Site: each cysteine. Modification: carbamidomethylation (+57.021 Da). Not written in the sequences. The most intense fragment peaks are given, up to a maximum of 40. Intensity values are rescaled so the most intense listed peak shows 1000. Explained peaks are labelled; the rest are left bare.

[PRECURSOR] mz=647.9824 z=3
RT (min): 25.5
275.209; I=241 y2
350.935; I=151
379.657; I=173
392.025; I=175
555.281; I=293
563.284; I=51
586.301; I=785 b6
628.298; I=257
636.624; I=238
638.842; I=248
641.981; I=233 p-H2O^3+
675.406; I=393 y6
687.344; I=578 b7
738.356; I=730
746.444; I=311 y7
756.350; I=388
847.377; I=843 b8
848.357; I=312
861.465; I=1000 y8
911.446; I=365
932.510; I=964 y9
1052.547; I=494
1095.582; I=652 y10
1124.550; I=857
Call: RSGDVATCYADATLADKK (high)
Precursor error: -0.4 ppm | Bonds covered: 8 of 17 | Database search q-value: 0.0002 | Species: Drosophila melanogaster | Order taken from the database: R1-A6, T13-D16

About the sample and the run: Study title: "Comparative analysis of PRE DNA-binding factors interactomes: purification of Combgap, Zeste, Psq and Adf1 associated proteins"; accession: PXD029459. Organism(s): Drosophila melanogaster. The sample: strain: S2 cells; material: nuclear extract; extract: immunoprecipitation eluate. Proteins were proteolysed with trypsin. Spectra from Orbitrap Fusion Lumos.